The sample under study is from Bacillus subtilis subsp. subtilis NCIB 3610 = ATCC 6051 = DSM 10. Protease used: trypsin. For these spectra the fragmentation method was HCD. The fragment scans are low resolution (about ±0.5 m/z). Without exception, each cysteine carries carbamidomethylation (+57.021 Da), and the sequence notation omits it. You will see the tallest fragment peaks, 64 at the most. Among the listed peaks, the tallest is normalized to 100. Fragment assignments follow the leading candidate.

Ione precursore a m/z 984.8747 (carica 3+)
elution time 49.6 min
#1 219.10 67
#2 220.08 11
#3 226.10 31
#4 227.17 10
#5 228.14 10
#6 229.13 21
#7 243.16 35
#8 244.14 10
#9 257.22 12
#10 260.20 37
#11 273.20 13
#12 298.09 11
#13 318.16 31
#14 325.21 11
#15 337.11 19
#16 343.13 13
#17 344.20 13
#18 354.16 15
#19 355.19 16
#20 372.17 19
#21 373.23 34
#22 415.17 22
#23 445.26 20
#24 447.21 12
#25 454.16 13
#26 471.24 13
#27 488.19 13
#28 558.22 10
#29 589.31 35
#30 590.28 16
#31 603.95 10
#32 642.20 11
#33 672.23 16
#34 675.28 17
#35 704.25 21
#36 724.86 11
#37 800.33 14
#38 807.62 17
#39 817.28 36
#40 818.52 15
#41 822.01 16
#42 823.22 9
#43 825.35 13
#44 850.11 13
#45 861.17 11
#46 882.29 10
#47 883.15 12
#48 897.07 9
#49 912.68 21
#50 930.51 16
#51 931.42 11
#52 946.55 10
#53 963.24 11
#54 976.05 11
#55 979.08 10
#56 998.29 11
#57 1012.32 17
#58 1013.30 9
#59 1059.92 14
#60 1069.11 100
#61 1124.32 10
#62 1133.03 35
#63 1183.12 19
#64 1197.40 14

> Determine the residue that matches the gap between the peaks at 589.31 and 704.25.
A gap of 114.94 fits aspartate (D), residue mass 115.03.

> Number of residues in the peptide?
26 amino acid residues.

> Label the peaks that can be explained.
ion	m/z
b2	219.10
y2-NH3	243.16
y2	260.20
b3	318.16
y3-H2O	355.19
y3	373.23
b4	447.21
y4-NH3	471.24
y4	488.19
y5	589.31
y5 iso1	590.28
y6	704.25
y13++	724.86
b7-NH3 or y7-NH3	800.33
y7 or b7	817.28
b15++	850.11
y16++	897.07
y8	930.51
y8 iso1	931.42
precursor-H2O+++	979.08
b18++	1012.32
y20++	1133.03
b21++	1183.12

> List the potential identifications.
AFVENKKPVFAICHGPQVLIDTDLLK
Match probability: 0.99

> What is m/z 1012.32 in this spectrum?
m/z 1012.32 is labelled b18++, which refers to the first 18 residues (AFVENKKPVFAICHGPQV), charge 2+.

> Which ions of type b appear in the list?
b2, b3, b4, b15, b18 and b21.

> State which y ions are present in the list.
y2, y3, y4, y5, y6, y8, y13, y16 and y20.